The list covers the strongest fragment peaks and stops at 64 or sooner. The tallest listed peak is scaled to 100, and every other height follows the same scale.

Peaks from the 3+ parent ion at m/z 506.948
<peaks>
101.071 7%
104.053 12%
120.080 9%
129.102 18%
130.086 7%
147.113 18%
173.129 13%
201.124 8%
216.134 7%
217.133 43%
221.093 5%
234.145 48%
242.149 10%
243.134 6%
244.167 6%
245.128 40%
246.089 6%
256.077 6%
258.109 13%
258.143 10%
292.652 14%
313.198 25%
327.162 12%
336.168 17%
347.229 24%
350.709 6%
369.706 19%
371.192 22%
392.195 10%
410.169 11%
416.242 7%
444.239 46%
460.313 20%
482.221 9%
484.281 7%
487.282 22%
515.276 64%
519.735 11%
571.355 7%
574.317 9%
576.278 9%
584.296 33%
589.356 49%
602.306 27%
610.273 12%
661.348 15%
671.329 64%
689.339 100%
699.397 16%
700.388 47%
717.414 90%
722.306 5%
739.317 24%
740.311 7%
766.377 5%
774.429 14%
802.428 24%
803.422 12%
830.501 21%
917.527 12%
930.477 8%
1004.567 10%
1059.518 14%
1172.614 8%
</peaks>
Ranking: {"RGVMASSLQELISK": "99%"}
PTMs: none
Theoretical neutral mass: 1517.8236 Da
Share of listed intensity explained: 78%
Cleavages seen: 11 of 13
Observed mass: 1517.822 Da
Order not shown by the fragments: R1-V3
Marked peaks:
689.339  b7
717.414  y6
671.329  b7-H2O
515.276  b5
589.356  y5
234.145  y2
700.388  y6-NH3
444.239  b4
584.296  b6-H2O
602.306  b6
313.198  b3
802.428  b8
347.229  y3
371.192  internal LQE
487.282  a5
830.501  y7
460.313  y4
147.113  y1
129.102  y1-H2O
336.168  b7-H2O²⁺
699.397  y6-H2O
661.348  a7
1059.518  b10
292.652  b6-H2O²⁺
774.429  a8
258.109  internal QE
173.129  internal SL-CO
917.527  y8
104.053  M immonium
1004.567  y9
242.149  internal LQ
258.143  b5²⁺
574.317  a6
201.124  internal SL
930.477  b9
1172.614  b11
216.134  y2-H2O
416.242  a4
130.086  y1-NH3
101.071  Q immonium
243.134  internal EL

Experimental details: Material from Homo sapiens was analysed. The peptides come from proteins digested with trypsin. Acquired with HCD fragmentation.